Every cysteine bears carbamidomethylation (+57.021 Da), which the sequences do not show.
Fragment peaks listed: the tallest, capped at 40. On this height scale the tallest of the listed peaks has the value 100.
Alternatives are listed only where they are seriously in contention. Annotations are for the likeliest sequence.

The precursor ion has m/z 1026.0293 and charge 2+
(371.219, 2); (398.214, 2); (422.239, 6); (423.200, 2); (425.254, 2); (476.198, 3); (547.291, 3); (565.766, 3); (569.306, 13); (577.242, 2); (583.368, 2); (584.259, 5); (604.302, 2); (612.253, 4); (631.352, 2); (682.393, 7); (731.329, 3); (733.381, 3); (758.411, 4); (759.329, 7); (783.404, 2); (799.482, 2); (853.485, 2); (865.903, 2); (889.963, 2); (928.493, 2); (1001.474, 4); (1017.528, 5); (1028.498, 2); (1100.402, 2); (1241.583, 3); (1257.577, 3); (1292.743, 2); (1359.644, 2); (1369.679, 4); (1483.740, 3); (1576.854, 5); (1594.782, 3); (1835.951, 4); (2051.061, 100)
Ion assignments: 422.24 -> y(3) +FQK, 569.31 -> y(4) +F, 682.39 -> y(5) +I, 1292.74 -> y(10), 1576.85 -> y(12) +HF, 1835.95 -> y(14) +MQ, 612.25 -> b(5), 759.33 -> b(6) +F, 1369.68 -> b(11), 584.26 -> a(5), 731.33 -> a(6), 1017.53 -> parent-NH3^2, 2051.06 -> parent, 423.20 -> internal FFQ
Peptide candidates:
1. SQMQHFLQQQIIFFQK (probable, 90%)
PTMs: none
Elemental formula: C95H143N25O24S
Monoisotopic mass: 2050.0459 Da
Precursor mass error: -0.9 ppm
Backbone bonds with an ion: 7 of 15
Protein: Isoform 2 of Sorting nexin-18 (SNX18, Q96RF0-2)
Protein positions: 594-609
Species: Homo sapiens
Measured neutral mass: 2050.044 Da
Order taken from the database: S1-Q2, M3-Q4, L7-I11, F14-K16

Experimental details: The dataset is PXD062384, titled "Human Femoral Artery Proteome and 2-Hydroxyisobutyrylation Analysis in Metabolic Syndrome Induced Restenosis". The material is from Homo sapiens. Proteins were cut into peptides with trypsin. Acquired on timsTOF Pro. The software merged each recognised isotope cluster into one peak at charge 1.